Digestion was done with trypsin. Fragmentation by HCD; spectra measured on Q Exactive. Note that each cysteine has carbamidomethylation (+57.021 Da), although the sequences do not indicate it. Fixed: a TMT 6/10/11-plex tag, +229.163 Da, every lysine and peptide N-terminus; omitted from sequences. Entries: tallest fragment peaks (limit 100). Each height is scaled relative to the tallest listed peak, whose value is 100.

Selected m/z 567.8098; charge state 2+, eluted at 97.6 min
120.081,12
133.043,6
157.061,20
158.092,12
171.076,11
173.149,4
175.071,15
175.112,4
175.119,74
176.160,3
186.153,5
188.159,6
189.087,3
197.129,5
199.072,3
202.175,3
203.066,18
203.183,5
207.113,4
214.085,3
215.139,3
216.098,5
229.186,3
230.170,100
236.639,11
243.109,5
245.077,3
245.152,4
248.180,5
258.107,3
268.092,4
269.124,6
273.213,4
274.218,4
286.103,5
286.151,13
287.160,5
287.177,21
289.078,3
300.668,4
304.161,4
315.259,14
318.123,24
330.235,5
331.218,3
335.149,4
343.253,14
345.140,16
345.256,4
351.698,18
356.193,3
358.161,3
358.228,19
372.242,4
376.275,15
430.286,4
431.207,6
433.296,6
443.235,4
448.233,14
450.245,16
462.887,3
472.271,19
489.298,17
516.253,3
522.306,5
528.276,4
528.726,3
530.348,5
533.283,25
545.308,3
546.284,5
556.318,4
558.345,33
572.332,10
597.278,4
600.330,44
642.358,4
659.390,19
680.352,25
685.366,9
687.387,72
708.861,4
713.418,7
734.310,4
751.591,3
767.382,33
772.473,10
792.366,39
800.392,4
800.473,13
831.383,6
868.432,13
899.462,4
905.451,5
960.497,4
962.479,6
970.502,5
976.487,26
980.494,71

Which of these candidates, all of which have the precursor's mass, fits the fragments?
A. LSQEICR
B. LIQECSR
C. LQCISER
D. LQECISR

Choose A, LSQEICR.

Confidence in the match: fairly high, 95%
Ion assignments:
tag ion	230.170
y1	175.119
b4	687.387
y6	792.366
b3	558.345
y2-NH3	318.123
a4	659.390
internal-SQE	345.140
y3	448.233
a1	315.259
b1	343.253
b5	800.473
y1-NH3	158.092
a5	772.473
immonium C(cam)	133.043
y3-NH3	431.207
a3	530.348
b2	430.286
b6	960.497
y2	335.149